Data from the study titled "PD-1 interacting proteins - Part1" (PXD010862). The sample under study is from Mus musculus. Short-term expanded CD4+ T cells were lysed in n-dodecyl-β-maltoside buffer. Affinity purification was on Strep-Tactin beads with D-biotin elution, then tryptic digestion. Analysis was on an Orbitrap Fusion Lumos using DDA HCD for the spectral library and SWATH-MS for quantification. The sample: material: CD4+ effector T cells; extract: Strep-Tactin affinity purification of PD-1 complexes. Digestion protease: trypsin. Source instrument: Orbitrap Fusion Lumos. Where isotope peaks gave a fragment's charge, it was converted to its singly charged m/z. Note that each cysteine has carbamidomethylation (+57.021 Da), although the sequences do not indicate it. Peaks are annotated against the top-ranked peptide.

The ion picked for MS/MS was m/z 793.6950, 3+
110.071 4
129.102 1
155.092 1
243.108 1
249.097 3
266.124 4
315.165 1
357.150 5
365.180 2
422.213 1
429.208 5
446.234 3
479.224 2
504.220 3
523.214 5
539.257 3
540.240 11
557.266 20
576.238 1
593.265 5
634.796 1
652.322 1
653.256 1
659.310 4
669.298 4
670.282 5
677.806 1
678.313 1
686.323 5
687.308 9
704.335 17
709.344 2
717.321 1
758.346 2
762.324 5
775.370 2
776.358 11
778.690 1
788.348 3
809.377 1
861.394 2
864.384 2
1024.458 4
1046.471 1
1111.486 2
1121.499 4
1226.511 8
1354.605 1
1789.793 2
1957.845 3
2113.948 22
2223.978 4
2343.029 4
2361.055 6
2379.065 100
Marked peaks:
110.071 → imm(H)
129.102 → y1-H2O
249.097 → b2-NH3
266.124 → b2
422.213 → b4
429.208 → int(GQKD)
504.220 → y9-NH3^2
634.796 → b12^2
652.322 → b6
669.298 → b13-H2O^2
677.806 → y12^2
678.313 → b13^2
709.344 → b7
762.324 → y7
809.377 → b15^2
861.394 → y8
864.384 → y16^2
1024.458 → y9
1111.486 → y10
1121.499 → y21^2
1226.511 → y11
1354.605 → y12
1789.793 → b17
1957.845 → y18
2113.948 → y20
2223.978 → y21-H2O
2379.065 → precursor
Rank 1: HQGVMVGMGQKDSYVGDEAQS(+27.99)K, 0.85 or another sequence or form, 0.15
Formula: C98H155N29O36S2 | Calculated mass: 2378.0631 Da | Mass error: +0.0 ppm | Share of listed intensity explained: 59% | Cleavages seen: 12 of 21 | Measured neutral mass: 2378.063 Da | Residues the ladder does not order: G3-V4, M5-V6, M8-Q10, G16-D17, E18-K22